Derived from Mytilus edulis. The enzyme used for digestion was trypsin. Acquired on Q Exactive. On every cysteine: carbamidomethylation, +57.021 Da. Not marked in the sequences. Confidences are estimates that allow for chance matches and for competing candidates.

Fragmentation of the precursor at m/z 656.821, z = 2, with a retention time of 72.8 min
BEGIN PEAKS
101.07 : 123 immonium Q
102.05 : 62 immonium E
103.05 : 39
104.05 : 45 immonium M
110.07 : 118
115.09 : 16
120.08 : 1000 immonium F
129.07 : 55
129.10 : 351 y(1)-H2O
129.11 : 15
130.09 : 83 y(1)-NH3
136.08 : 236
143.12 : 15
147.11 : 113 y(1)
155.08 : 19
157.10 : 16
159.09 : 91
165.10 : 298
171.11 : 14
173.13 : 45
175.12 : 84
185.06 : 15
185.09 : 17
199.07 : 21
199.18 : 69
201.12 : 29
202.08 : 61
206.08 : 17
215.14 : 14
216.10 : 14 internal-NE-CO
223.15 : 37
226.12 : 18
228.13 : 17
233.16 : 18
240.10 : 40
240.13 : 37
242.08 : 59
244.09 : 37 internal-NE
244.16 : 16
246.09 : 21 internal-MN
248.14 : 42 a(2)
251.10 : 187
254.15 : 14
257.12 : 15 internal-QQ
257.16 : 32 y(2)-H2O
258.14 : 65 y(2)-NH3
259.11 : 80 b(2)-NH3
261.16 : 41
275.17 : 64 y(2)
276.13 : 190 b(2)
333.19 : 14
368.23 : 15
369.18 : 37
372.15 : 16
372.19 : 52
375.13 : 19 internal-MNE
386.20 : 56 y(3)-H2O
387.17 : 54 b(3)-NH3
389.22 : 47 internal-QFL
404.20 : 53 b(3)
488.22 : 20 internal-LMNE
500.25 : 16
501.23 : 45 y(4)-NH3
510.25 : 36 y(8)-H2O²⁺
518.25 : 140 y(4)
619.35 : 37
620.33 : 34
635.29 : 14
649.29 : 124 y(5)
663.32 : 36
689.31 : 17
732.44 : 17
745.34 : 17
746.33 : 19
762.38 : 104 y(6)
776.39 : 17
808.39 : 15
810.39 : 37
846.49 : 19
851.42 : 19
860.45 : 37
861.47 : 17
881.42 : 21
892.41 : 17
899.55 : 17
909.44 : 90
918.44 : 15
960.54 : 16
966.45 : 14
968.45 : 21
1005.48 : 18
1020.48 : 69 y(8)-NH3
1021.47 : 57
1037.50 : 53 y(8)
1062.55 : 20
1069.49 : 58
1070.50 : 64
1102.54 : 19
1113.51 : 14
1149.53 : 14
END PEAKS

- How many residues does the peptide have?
  10 amino acid residues.

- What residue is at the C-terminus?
  K (lysine).

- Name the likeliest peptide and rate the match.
  FQQFLMNEQK
How sure: very high, 99%

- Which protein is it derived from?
  Phosphoinositide phospholipase C (MEDL_50967, A0A8S3U4V6), residues 239 to 248.